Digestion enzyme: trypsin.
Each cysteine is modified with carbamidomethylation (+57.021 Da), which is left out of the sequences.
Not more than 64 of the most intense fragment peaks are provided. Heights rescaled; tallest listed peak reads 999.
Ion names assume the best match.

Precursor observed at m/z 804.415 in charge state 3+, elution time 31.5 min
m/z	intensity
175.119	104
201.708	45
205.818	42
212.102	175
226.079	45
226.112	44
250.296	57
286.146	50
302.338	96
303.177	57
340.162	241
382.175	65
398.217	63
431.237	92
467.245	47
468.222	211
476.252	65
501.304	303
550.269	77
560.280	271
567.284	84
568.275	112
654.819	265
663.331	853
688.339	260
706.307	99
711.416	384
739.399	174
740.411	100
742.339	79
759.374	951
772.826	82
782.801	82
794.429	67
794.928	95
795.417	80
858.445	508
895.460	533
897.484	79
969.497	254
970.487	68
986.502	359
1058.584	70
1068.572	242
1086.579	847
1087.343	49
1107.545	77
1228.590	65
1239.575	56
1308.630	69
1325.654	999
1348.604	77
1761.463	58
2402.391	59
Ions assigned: 175.119 y1; 212.102 internal-PN; 303.177 y2; 340.162 internal-PNQ; 398.217 b8-H2O++; 431.237 y3; 468.222 internal-PNQQ; 501.304 b5; 560.280 y4; 654.819 y11-NH3++; 663.331 y11++; 688.339 y5; 759.374 y6; 858.445 y7; 969.497 b10-H2O; 970.487 b10-NH3; 986.502 y8; 1058.584 a11; 1068.572 b11-H2O; 1086.579 b11; 1308.630 y11-NH3; 1325.654 y11
Interpretation: KVTTAPSQSSVPNQQVAQEQQR, 99%
Cleavages seen: 10 of 21; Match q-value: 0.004; Measured neutral mass: 2410.223 Da; Order not fixed by the main ion series: K1-A5, P6-V11, P12-Q14